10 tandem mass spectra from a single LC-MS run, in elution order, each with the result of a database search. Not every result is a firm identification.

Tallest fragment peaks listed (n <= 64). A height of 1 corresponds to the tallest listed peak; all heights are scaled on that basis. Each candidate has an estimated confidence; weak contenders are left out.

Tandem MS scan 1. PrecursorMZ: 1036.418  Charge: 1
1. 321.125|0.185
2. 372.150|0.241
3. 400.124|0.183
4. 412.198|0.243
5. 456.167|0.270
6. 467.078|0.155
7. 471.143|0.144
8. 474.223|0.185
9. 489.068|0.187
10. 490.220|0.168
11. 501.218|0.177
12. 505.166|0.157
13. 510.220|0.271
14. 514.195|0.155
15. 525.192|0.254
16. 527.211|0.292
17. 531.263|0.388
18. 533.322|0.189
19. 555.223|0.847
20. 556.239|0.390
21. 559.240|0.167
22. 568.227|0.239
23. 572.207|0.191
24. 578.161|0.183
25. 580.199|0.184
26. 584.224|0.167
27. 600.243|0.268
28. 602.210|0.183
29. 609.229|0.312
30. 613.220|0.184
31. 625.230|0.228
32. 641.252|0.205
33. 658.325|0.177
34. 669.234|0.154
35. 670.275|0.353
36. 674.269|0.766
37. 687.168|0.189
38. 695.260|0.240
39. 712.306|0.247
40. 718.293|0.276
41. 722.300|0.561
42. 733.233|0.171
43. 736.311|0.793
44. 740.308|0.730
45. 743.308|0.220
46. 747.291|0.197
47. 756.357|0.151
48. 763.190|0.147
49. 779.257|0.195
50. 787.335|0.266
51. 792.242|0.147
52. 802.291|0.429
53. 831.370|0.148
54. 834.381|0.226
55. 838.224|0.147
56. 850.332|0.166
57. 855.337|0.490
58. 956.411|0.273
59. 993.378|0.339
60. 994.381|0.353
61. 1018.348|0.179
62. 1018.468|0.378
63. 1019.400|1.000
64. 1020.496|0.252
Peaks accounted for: y5 (510.22), b5 (527.21), a6 (556.24), b6 (584.22), b7 (641.25), y7-H2O (718.29), b8-H2O (722.30), y7 (736.31), b8 (740.31), b9 (855.34), prec-NH3 (1019.40)
Candidate: GQDPEGGVDY
Assignment confidence: 0.95

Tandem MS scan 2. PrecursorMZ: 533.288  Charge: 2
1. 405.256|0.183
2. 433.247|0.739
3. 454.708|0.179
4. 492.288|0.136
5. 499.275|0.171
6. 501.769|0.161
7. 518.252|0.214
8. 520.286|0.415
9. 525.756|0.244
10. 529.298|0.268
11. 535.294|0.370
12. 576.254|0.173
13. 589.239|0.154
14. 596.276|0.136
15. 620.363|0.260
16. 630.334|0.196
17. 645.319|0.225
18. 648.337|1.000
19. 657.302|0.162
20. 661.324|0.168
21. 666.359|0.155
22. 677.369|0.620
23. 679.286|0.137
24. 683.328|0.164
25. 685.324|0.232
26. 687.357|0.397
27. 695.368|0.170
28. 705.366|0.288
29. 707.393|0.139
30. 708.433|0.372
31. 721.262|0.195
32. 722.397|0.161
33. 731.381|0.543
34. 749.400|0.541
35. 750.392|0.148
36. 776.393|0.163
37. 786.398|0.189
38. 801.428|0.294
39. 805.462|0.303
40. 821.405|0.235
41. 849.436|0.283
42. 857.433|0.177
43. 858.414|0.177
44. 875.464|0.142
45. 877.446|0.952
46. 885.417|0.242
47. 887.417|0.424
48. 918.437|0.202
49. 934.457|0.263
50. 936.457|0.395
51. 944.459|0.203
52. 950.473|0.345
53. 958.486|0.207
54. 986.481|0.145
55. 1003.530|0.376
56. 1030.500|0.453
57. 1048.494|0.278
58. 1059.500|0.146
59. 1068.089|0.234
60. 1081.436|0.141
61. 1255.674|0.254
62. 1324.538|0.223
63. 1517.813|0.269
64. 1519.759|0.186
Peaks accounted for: a3 (405.26), b3 (433.25), a4 (492.29), b4 (520.29), b5-H2O (630.33), b5 (648.34), b6-H2O (731.38), b6 (749.40), b6 iso1 (750.39), b7 (877.45), b8 (934.46)
Candidate: RYISQTQGL
Assignment confidence: 0.90

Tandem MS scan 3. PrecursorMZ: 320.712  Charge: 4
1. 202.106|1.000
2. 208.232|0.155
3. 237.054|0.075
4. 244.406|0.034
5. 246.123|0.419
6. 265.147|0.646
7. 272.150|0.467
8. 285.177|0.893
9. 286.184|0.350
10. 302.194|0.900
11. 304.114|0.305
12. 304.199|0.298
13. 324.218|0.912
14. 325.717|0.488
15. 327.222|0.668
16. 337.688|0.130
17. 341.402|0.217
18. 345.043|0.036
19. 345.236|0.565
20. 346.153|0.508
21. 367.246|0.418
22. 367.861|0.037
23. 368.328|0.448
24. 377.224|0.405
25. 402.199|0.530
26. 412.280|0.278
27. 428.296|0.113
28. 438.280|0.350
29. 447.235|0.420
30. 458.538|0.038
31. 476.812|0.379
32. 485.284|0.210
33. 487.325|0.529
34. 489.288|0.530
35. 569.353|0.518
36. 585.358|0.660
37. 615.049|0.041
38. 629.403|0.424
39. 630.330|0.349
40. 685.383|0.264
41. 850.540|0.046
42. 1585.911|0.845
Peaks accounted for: no assignments
Candidate: no reliable match

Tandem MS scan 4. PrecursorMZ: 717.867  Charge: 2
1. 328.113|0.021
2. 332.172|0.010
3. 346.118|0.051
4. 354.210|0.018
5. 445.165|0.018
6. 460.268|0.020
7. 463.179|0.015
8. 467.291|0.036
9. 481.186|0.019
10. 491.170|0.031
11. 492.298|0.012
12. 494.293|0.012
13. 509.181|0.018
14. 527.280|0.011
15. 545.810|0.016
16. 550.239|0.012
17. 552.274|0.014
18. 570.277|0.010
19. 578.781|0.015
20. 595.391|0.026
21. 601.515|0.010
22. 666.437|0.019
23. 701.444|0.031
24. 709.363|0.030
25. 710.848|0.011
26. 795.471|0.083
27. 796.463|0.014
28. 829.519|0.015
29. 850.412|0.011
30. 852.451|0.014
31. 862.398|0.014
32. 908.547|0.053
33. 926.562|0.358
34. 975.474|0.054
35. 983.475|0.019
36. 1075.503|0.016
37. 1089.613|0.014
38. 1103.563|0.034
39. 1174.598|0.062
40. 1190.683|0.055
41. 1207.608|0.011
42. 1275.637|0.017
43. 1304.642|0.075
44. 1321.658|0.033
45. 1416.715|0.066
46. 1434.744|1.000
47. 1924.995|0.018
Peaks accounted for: b3-H2O (328.11), y3 (332.17), b3 (346.12), internal PQK (354.21), y4 (460.27), internal PQKI (467.29), a4 (481.19), b4-H2O (491.17), b4 (509.18), b9 2+ (552.27), b10-H2O 2+ (578.78), internal PQKIK (595.39), y6 (701.44), prec-NH3 2+ (709.36), y7 (829.52), b7 (862.40), y8-H2O (908.55), y8 (926.56), b8 (975.47), y9 (1089.61), b9 (1103.56), b10 (1174.60), y10 (1190.68), prec (1434.74)
Candidate: EDTYPQKIKAEL
Assignment confidence: 0.99

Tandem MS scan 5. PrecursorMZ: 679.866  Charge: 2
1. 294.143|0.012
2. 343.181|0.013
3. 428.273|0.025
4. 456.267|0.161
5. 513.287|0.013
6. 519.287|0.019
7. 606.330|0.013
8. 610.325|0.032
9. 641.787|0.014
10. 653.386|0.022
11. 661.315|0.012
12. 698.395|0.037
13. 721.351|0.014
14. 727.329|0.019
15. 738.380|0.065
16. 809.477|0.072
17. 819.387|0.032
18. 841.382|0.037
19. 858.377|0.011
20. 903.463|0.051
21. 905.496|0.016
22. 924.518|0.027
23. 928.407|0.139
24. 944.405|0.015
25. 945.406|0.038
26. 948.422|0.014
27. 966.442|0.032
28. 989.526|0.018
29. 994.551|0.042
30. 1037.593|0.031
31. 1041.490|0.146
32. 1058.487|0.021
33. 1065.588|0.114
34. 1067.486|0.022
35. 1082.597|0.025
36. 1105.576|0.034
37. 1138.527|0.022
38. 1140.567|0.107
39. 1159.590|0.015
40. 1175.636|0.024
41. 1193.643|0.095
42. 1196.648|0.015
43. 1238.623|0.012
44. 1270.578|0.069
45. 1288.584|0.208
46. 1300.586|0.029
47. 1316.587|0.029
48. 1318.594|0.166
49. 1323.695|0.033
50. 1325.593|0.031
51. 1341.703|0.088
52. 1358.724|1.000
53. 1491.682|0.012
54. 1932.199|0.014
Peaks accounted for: y2 (294.14), b2 (343.18), a3 (428.27), b3 (456.27), b6 (809.48), y8 (903.46), b7-H2O (905.50), b8 (994.55), a9 (1037.59), b9 (1065.59), b10-H2O (1175.64), b10 (1193.64), prec (1358.72)
Candidate: RWLPQKNAAQF
Assignment confidence: 0.95

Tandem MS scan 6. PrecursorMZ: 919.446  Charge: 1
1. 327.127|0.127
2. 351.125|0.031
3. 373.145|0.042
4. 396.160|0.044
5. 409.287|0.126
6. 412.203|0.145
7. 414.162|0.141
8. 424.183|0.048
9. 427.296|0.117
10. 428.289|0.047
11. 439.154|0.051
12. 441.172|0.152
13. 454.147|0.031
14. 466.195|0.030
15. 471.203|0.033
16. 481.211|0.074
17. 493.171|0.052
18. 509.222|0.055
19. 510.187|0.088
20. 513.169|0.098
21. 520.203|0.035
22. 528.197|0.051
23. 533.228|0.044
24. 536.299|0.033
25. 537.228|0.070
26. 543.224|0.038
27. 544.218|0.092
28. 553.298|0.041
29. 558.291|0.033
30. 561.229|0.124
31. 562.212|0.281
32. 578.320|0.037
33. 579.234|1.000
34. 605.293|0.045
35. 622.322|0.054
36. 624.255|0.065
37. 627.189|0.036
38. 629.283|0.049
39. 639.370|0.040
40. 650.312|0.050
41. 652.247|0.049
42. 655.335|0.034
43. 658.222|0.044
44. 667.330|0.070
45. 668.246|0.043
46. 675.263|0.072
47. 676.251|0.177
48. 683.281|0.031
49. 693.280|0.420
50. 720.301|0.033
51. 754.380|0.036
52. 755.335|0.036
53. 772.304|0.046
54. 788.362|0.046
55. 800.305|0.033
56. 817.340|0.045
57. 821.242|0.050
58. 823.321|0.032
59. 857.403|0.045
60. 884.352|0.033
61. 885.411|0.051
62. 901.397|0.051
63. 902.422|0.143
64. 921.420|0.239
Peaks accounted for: internal NPD (327.13), internal PDNS (414.16), internal NPDN (441.17), b5 (553.30), y5-H2O (561.23), y5-NH3 (562.21), y5 (579.23), b6-NH3 (650.31), b6 (667.33), y6-H2O (675.26), y6-NH3 (676.25), y6 (693.28), b7 (754.38), y7-H2O (788.36), prec-NH3 (902.42)
Candidate: ILNPDNSF
Assignment confidence: 0.95

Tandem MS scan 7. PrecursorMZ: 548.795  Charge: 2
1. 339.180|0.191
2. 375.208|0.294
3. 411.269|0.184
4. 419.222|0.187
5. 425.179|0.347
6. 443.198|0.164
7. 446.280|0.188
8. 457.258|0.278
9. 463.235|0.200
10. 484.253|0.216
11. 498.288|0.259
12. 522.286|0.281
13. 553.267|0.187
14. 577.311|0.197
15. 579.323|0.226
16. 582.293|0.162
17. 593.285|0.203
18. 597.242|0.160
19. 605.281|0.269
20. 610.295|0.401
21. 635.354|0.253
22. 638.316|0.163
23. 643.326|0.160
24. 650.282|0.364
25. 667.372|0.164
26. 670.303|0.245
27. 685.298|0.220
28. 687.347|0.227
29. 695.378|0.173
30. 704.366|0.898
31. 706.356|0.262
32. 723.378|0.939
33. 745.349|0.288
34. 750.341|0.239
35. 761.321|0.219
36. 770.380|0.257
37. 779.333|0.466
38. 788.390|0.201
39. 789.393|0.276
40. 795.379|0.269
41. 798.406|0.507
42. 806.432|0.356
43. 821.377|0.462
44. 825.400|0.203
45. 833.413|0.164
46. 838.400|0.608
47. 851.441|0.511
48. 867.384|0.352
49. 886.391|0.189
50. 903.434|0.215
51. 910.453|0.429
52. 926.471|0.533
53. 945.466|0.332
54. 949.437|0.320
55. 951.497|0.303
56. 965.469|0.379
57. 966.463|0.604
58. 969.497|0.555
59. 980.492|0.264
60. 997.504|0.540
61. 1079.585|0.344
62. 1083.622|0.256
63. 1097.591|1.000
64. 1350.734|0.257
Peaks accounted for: internal NYF (425.18), internal KNYF (553.27), y5 (670.30), b6-NH3 (687.35), b6 (704.37), y6 (798.41), b7-H2O (833.41), b7 (851.44), y7 (926.47), b8 (965.47), y8-NH3 (980.49), y8 (997.50)
Candidate: VAQKNYFNI
Assignment confidence: 0.98
Probable co-eluting peptide: KYGNFIDKL/2 at m/z 549.29, with b5 (610.30), b6 (723.38), y7 (806.43), b7 (838.40), y8 (969.50)

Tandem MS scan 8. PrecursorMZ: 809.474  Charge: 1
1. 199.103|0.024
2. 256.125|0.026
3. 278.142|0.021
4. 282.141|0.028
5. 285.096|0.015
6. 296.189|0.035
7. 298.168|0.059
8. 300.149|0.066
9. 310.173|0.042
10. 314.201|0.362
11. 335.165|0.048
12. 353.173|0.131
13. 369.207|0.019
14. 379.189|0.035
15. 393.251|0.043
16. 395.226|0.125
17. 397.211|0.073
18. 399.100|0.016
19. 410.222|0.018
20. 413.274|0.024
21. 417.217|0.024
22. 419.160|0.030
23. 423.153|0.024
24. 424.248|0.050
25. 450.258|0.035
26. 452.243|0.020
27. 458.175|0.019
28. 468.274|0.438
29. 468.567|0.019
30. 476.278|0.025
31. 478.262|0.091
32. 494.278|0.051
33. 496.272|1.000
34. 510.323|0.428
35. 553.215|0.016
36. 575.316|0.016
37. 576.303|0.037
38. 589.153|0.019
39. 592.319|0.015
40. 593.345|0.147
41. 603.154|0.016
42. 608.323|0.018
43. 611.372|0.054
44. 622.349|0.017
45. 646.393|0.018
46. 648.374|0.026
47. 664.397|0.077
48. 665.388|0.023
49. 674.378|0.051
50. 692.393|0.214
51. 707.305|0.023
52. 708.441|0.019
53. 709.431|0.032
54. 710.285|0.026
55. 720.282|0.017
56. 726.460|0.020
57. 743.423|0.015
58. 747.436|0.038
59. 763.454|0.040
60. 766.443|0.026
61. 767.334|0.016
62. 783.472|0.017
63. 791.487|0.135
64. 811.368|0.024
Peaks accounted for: b2 (199.10), b3 (300.15), y3 (314.20), a4 (369.21), b4-H2O (379.19), internal PVPV (393.25), internal PTPV (395.23), b4 (397.21), y4 (413.27), a5 (468.27), b5-H2O (478.26), b5 (496.27), y5 (510.32), b6-H2O (575.32), b6 (593.35), y6 (611.37), a7 (664.40), b7-H2O (674.38), b7 (692.39), y7 (708.44), prec-H2O (791.49)
Candidate: TPTPVPVV
Assignment confidence: 0.98

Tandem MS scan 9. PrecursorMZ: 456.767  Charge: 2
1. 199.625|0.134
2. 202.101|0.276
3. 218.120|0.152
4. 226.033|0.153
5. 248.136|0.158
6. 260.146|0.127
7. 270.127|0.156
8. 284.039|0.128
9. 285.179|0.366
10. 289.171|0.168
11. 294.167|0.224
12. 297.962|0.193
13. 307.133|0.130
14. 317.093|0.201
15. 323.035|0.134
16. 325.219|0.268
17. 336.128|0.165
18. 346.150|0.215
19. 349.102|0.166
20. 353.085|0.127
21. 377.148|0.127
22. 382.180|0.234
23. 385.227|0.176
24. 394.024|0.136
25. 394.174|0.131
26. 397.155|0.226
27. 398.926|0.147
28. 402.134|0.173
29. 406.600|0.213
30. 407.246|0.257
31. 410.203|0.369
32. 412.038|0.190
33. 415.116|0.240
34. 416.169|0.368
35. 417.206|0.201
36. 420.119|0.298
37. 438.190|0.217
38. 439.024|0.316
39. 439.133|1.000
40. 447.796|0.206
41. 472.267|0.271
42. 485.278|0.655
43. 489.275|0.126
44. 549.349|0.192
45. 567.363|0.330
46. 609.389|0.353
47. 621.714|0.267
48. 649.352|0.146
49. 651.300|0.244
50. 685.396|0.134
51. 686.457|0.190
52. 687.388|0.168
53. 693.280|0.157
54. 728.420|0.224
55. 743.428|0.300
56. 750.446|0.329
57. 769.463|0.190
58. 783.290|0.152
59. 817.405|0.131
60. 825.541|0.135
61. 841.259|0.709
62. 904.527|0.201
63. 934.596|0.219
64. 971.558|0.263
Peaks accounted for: no assignments
Candidate: unknown

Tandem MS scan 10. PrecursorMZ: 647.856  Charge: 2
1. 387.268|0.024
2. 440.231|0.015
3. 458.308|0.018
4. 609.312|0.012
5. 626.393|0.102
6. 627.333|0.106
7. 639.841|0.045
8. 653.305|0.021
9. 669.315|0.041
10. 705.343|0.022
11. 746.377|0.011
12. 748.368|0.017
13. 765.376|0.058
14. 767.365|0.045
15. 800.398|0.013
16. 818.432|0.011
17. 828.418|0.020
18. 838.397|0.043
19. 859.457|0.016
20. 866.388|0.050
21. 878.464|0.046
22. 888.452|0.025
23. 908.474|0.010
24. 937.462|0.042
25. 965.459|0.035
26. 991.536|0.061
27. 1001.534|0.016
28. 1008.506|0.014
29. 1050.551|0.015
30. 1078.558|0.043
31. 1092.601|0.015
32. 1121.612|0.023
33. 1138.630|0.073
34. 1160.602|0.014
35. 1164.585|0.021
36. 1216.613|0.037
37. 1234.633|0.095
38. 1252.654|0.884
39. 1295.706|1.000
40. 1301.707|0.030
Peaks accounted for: no assignments
Candidate: unassigned

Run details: Species of origin: Homo sapiens. Recorded for this sample: material: pleural effusion cells; clinical group: epithelioid malignant pleural mesothelioma; extract: HLA class I peptides (W6/32 immunoprecipitation). No protease was added before measurement. Run on Bruker Daltonics timsTOF series.